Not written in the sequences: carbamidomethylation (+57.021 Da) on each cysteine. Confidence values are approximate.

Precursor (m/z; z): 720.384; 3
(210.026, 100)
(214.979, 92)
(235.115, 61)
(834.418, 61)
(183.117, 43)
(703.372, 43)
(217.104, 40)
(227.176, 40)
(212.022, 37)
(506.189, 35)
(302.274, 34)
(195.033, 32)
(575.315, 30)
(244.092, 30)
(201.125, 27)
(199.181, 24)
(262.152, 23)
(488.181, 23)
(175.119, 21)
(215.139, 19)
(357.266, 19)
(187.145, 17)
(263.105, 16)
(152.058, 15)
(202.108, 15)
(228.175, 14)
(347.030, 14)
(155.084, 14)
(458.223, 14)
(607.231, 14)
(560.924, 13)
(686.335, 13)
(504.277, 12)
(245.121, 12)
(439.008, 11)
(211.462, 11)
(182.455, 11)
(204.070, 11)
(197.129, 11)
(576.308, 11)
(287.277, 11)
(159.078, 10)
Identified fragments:
  175.119 y1
  199.181 a2
  227.176 b2
  245.121 y2-NH3
  262.152 y2
  504.277 y4
  575.315 y5
  703.372 y6
  834.418 y7
Top hit: LLLLEENLSNSVMQALESR (90%)
Chemical formula: C92H159N25O32S; Calculated mass: 2158.1304 Da; Intensity explained: 24%; Cleavages seen: 7 of 18; Stretches of unproven order: L3-V12, L16-E17

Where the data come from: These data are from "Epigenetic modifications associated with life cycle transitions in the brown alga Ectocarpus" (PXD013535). Source species: Ectocarpus siliculosus. Recorded for this sample: strain: Ec32; material: histones from isolated nuclei; extract: acid-extracted histones, SDS-PAGE gel band, protease digest. Enzyme used for proteolysis: trypsin. The instrument was Q Exactive HF-X, and the fragmentation method was HCD.